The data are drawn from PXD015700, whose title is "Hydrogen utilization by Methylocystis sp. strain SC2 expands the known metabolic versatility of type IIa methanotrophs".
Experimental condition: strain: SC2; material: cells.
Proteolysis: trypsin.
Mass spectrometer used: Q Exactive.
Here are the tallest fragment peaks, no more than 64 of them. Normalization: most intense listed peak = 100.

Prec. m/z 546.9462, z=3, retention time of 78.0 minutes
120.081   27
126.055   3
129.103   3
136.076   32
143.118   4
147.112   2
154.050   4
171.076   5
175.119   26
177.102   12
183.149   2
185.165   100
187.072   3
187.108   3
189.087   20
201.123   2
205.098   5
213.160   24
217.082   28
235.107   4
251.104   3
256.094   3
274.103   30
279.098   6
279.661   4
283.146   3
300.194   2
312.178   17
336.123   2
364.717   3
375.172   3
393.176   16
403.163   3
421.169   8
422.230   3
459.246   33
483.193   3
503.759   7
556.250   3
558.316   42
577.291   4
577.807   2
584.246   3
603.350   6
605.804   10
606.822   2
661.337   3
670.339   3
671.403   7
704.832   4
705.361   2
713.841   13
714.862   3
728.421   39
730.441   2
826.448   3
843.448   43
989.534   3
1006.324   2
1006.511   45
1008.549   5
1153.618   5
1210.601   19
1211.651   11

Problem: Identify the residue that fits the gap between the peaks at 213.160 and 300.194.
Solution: Taking the difference yields 87.034, in agreement with serine (S), residue mass 87.032.

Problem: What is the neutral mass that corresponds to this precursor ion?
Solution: The expression (m/z − 1.00728) × 3 evaluates to 1637.817 Da.

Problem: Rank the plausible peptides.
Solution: {"LVSEGFYDGIVFHR": "99%"}

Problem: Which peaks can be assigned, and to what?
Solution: 185.165 a2, 1006.511 y8, 843.448 y7, 558.316 y4, 728.421 y6, 459.246 y3, 136.076 imm Y, 274.103 int(SEG), 217.082 int(SE), 120.081 imm F, 175.119 y1, 213.160 b2, 189.087 int(SE-CO), 1210.601 y10, 312.178 y2, 713.841 y12^2, 177.102 int(GF-CO), 605.804 y10^2, 421.169 int(SEGF), 671.403 y5, 503.759 y8^2, 279.098 int(YD), 205.098 int(GF), 577.291 y9^2, 279.661 y4^2, 704.832 y12-H2O^2, 187.108 int(VS), 364.717 y6^2, 256.094 int(SEG-H2O), 187.072 int(EG), 422.230 y7^2, 251.104 int(YD-CO), 300.194 b3

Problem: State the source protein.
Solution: Peptidyl-prolyl cis-trans isomerase (ppiB, A0A9W6GUU6, Methylocystis echinoides), residues 36 to 49; it is shared, with other genes numbering 2.

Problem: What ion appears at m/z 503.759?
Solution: At m/z 503.759: y8^2, corresponding to the last 8 residues (YDGIVFHR), charge 2+.

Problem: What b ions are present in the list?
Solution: b2 and b3.